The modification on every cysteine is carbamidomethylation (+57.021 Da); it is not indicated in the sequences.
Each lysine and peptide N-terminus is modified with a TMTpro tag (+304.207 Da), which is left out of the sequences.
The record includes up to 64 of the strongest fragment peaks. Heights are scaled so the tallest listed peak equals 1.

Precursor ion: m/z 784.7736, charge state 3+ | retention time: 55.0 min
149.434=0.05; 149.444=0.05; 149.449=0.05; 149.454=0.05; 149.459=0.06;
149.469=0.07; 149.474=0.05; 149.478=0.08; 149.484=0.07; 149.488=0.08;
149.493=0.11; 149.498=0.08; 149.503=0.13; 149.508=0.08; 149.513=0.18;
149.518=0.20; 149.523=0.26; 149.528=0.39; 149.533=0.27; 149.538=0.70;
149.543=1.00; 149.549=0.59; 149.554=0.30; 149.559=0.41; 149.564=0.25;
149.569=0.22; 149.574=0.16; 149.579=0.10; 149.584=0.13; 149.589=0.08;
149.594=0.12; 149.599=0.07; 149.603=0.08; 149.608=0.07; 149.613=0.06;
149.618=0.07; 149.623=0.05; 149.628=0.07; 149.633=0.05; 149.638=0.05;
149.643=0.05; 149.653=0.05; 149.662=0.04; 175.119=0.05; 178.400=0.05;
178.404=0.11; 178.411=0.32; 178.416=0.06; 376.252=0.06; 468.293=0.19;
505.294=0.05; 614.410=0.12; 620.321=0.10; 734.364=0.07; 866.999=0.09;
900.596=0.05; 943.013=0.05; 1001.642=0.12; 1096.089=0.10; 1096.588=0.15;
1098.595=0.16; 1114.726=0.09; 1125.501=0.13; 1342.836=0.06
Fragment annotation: y_1 +R at 175.119; y_4 +PPV at 468.293; y_5 +K at 900.596; y_6 +T at 1001.642; y_7 +I at 1114.726; y_8^2 +I at 614.410; y_9 +D at 1342.836; y_12^2 +NFE at 866.999; b_1 +A at 376.252; b_2 +E at 505.294; b_3 +D at 620.321; b_4 +N at 734.364; b_7 +FED at 1125.501; b_11^2 at 943.013
Plausible peptides:
  AEDNFEDIITKPPVR, fairly confident
Elemental formula: C93[13C]14H172N22[15N]4O32 | Monoisotopic mass: 2351.2982 Da | Source protein: Cytoplasmic dynein 1 light intermediate chain 1 (DYNC1LI1, Q9Y6G9) | Residues: 345-359 | Neutral mass: 2351.299 Da

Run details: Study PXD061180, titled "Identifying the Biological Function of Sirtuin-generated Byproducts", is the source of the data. The sample comes from Homo sapiens. Conditions of this sample: strain: HCT116; material: cell lysate; extract: soluble fraction after 48-58 °C heat gradient; multiplexed treatments: water control, O-acetyl-ADP-ribose, ADP-ribose, nicotinamide, NAD, AMP (1 mM each). Enzymatic digestion was performed using trypsin. Fragmentation was carried out by HCD, with Orbitrap Fusion Lumos as the instrument.